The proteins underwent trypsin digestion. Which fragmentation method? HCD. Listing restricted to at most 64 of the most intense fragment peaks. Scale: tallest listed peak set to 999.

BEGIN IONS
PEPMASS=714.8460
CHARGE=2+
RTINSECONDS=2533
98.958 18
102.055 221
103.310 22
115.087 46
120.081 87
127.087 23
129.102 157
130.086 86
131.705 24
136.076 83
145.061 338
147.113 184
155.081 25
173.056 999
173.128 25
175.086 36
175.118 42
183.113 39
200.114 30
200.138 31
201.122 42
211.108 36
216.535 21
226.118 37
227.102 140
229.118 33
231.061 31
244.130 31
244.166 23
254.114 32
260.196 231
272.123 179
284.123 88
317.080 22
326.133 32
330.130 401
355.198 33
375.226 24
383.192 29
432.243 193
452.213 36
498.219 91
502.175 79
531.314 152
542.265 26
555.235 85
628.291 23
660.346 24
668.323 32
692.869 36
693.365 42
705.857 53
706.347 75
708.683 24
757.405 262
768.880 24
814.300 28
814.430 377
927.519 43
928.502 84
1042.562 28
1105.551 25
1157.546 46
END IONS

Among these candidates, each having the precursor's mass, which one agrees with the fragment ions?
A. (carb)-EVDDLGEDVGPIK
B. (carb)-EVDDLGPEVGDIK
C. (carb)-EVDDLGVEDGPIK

Result: B, (carb)-EVDDLGPEVGDIK.

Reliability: 0.99
Fragment annotation: 102.055 -> immonium E; 127.087 -> int GP-CO; 129.102 -> y(1)-H2O; 130.086 -> y(1)-NH3; 145.061 -> a(1); 147.113 -> y(1); 155.081 -> int GP; 173.056 -> b(1); 201.122 -> int DL-CO; 227.102 -> int PE; 229.118 -> int DL; 231.061 -> int DD; 244.130 -> a(2); 254.114 -> b(2)-H2O; 260.196 -> y(2); 272.123 -> b(2); 284.123 -> int GPE; 330.130 -> int VDD; 375.226 -> y(3); 383.192 -> int DLGP; 432.243 -> y(4); 498.219 -> int PEVGD; 502.175 -> b(4); 531.314 -> y(5); 660.346 -> y(6); 757.405 -> y(7); 814.430 -> y(8); 927.519 -> y(9); 1042.562 -> y(10); 1157.546 -> y(11)